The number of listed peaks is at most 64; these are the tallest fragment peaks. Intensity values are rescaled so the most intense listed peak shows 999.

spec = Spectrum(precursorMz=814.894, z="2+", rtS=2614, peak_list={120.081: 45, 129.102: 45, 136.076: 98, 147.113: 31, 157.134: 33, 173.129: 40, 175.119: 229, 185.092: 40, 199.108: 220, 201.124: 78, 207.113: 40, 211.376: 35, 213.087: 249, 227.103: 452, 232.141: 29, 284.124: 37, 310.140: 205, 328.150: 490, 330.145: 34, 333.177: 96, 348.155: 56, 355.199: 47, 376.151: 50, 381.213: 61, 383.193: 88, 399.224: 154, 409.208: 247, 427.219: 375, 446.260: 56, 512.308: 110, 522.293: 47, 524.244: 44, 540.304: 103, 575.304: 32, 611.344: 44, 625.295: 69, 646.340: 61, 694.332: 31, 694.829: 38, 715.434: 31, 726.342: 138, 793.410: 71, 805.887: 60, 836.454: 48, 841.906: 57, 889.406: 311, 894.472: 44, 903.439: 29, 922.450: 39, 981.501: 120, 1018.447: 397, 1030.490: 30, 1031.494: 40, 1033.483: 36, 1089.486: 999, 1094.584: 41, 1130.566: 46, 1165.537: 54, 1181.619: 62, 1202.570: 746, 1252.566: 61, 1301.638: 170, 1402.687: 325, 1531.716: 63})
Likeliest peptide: PETVIAEYTTYADR
Confidence in the match: firm
Mods: none | Molecular formula: C72H109N17O26 | Intensity explained: 76% | Backbone bonds with an ion: 11 of 13 | From protein: Adenylosuccinate synthetase (purA, P73290) | Protein's organism: Synechocystis sp. | Precursor neutral mass: 1627.773 Da | Cleavage: one end was not made by the enzyme
Peak annotations: 136.076 -> Y immonium, 173.129 -> internal TV-CO, 175.119 -> y1, 199.108 -> a2, 201.124 -> internal TV, 227.103 -> b2, 310.140 -> b3-H2O, 328.150 -> b3, 399.224 -> a4, 409.208 -> b4-H2O, 427.219 -> b4, 512.308 -> a5, 522.293 -> b5-H2O, 524.244 -> y4, 540.304 -> b5, 611.344 -> b6, 625.295 -> y5, 726.342 -> y6, 805.887 -> precursor-H2O 2+, 889.406 -> y7, 903.439 -> b8, 1018.447 -> y8, 1089.486 -> y9, 1202.570 -> y10, 1301.638 -> y11, 1402.687 -> y12, 1531.716 -> y13

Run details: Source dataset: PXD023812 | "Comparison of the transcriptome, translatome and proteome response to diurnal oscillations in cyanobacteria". The sample originates from Synechocystis sp. PCC 6803 substr. GT-I. Experimental condition: strain: PCC 6803 substrain GT-I; material: cells; medium: BG-11; setting: turbidostat photobioreactor, artificial day-night light regime, 7% CO2. The digesting enzyme was trypsin. Instrument and fragmentation method: Q Exactive HF, HCD.